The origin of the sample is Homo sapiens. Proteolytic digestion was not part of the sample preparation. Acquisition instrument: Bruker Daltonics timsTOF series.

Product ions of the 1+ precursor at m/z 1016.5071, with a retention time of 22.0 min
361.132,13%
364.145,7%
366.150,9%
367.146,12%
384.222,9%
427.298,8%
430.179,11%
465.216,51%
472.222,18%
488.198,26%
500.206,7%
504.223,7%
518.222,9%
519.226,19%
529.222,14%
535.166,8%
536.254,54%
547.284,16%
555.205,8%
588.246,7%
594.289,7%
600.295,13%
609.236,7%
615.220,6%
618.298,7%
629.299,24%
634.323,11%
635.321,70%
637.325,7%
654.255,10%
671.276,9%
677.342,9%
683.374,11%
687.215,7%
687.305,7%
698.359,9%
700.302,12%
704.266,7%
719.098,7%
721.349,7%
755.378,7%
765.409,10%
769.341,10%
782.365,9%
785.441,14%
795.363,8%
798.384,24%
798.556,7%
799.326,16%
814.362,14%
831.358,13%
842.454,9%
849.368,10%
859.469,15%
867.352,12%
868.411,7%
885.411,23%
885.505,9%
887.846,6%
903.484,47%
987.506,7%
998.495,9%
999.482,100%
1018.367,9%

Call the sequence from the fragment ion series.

Precursor record: m/z 1016.5071 | charge 1+ | neutral mass 1015.500 Da.

b ladder, starting at 1.007 for a proton, read from the N-terminus:
b? 366.150: +365.143 = a gap, not read here
b? 465.216: +99.066 = V
b? 536.254: +71.038 = A
b? 635.321: +99.067 = V
b? 798.384: +163.063 = Y
b? 885.411: +87.027 = S
Last b -> MH+ - H2O (whole peptide): 113.09 = L/I

Reading, N- to C-terminus: [gap 365.143]VAVYSL (unresolved stretches are given as masses). L = Leu or Ile.

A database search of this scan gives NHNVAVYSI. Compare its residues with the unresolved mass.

Gap 365.143 -> NHN (365.145)
Peptide mass: 1015.509 Da (calculated).

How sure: secure, 99%
Fragment annotation: prec-NH3 = 999.482, b6 = 635.321, b5 = 536.254, b4 = 465.216, b7 = 798.384, b8 = 885.411, b5-NH3 = 519.226, y7 = 765.409, prec-H2O = 998.495, internal NVAV = 384.222, b3 = 366.150, b6-NH3 = 618.298